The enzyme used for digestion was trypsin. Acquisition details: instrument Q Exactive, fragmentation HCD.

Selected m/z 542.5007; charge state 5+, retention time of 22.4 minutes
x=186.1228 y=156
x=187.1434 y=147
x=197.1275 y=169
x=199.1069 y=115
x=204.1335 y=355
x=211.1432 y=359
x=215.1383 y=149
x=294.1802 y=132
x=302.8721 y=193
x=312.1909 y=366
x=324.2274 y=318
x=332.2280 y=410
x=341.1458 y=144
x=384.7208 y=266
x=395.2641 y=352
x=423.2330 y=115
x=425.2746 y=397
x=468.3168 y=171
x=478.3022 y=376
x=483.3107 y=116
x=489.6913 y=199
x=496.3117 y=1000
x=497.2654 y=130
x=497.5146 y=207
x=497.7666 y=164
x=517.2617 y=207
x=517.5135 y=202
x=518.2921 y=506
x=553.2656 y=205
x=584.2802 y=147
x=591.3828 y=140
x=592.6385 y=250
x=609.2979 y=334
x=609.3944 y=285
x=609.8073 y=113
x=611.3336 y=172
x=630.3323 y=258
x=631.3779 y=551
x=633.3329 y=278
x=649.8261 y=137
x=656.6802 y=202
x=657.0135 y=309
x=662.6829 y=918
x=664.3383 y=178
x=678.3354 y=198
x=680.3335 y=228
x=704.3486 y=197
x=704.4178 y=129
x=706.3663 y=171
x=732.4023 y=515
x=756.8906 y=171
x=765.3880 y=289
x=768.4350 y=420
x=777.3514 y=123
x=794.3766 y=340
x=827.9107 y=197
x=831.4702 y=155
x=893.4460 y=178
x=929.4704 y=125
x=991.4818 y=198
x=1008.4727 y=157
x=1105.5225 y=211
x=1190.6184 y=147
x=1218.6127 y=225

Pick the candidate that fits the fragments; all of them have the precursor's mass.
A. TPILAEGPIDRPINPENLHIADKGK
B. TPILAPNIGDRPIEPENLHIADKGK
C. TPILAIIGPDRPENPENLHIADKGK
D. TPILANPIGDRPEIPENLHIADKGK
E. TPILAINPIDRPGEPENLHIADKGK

The answer is E.

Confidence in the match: confident
What each peak is: 496.3117 b5 | 662.6829 y18+++ | 631.3779 y6 | 518.2921 y5 | 768.4350 y7 | 332.2280 y3 | 425.2746 b4 | 478.3022 b5-H2O | 312.1909 b3 | 211.1432 internal-PI | 204.1335 y2 | 395.2641 internal-PILA | 324.2274 internal-PIL | 609.3944 b6 | 384.7208 y7++ | 630.3323 y17+++ | 592.6385 y16+++ | 611.3336 y11++ | 468.3168 a5 | 186.1228 y2-H2O | 341.1458 internal-PEN | 591.3828 b6-H2O | 294.1802 b3-H2O | 199.1069 b2
Probably co-isolated: FRDTIVVNAGETFR/3 at m/z 542.29, with 423.2330 y3 | 609.2979 y5 | 633.3329 b5 | 680.3335 y6 | 732.4023 b6 | 794.3766 y7 | 831.4702 b7 | 893.4460 y8